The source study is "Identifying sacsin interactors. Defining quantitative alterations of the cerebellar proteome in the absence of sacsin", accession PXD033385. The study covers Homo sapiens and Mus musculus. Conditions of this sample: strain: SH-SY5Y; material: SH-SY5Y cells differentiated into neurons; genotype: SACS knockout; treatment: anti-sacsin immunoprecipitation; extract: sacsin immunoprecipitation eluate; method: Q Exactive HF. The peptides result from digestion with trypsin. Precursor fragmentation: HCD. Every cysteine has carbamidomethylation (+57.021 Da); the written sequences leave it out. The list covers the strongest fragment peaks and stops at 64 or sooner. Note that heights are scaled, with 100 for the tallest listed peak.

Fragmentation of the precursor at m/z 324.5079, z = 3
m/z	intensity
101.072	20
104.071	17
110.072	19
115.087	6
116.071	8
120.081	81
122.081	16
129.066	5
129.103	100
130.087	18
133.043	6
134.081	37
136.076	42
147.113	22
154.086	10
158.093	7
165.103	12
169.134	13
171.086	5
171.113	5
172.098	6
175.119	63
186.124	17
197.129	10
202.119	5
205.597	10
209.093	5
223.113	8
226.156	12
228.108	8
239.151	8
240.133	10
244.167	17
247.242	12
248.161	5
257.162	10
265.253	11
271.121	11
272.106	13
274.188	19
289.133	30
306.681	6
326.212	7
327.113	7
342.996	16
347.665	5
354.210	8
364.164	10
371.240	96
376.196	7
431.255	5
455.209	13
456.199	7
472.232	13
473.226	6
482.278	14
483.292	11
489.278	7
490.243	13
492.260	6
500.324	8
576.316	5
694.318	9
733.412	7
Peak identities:
101.072  immonium Q
133.043  immonium C(cam)
158.093  y1-NH3
175.119  y1
186.124  y3 2+
228.108  b4-H2O 2+
257.162  y2-NH3
271.121  b2-H2O
272.106  b2-NH3
274.188  y2
289.133  b2
371.240  y3
455.209  b4-H2O
482.278  y4-NH3
Proposed sequence: KCPSQPVR
Chance of being right: 0.98
Mods: only the fixed ones; Molecular formula: C40H70N14O12S; Calculated mass: 970.5018 Da